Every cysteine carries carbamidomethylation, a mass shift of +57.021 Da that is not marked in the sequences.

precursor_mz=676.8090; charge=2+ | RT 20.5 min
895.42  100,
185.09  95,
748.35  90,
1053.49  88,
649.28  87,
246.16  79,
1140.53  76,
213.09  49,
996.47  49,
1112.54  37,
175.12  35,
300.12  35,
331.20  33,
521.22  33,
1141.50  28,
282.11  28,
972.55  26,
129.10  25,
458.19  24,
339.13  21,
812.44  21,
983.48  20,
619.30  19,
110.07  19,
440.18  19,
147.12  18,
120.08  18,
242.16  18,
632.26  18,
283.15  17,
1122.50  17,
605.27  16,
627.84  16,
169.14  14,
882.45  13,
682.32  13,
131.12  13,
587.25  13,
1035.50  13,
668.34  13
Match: DPSGTFVQCDAR (very high, 99%)
Modified residues: only the fixed ones; Formula: C55H85N17O21S; Explained intensity: 72%; Bond coverage: 9 of 11; Measured neutral mass: 1351.603 Da
Peak annotations: 895.42: y7 | 185.09: a2 | 748.35: y6 | 1053.49: y9 | 649.28: y5 | 246.16: y2 | 1140.53: y10 | 213.09: b2 | 996.47: y8 | 175.12: y1 | 300.12: b3 | 521.22: y4 | 282.11: b3-H2O | 458.19: b5 | 339.13: b4-H2O | 440.18: b5-H2O | 120.08: imm F | 632.26: y5-NH3 | 1122.50: y10-H2O | 605.27: b6 | 587.25: b6-H2O

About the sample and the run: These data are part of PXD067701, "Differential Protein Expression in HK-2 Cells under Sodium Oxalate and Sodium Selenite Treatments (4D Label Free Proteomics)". Origin (species): Homo sapiens. Sample details: strain: HK-2; material: cells. The sample was digested using trypsin. Precursors were fragmented using HCD; instrument: Q Exactive.